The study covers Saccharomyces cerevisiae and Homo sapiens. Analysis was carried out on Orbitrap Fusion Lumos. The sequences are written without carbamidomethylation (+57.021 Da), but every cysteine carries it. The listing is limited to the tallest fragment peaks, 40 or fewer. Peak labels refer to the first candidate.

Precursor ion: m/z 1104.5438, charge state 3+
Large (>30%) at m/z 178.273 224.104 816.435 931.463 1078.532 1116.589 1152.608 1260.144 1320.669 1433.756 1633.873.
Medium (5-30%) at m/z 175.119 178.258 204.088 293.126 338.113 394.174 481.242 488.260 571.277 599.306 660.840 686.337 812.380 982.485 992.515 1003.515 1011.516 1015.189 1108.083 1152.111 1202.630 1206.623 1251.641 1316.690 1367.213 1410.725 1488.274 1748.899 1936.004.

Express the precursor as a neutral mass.
3310.610 Da, calculated as (m/z − 1.00728) × 3.

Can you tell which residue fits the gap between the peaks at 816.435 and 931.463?
Taking the difference yields 115.028, in agreement with aspartate (D), residue mass 115.027.

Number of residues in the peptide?
32 residues.

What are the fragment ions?
y1+ = 175.119, b3+ = 338.113, b6-H3PO4+ = 481.242, y5+ = 488.260, int. PGSTID = 571.277, int. PLSSVD = 599.306, y12++ = 660.840, y8+ = 816.435, y9+ = 931.463, b11-H3PO4+ = 982.485, y19++ = 1011.516, y10+ = 1078.532, y21-NH3++ = 1108.083, y21++ = 1116.589, y22++ = 1152.111, y22++ iso1 = 1152.608, y23++ = 1202.630, y11+ = 1206.623, y24-NH3++ = 1251.641, y24++ = 1260.144, y25++ = 1316.690, y12+ = 1320.669, y26++ = 1367.213, y27++ = 1410.725, y13+ = 1433.756, y15+ = 1633.873, y16+ = 1748.899

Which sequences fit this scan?
VAS(+79.97)PGSTIDTAPLSSVDSLINKFDSQLGGQAR
Assignment confidence: very strong, 98%

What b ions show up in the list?
b3.

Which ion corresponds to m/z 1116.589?
m/z 1116.589, ion y21++, the last 21 residues (PLSSVDSLINKFDSQLGGQAR), charge 2+.

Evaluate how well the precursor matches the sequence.
Calculated m/z 1104.5434 implies an error of +0.4 ppm.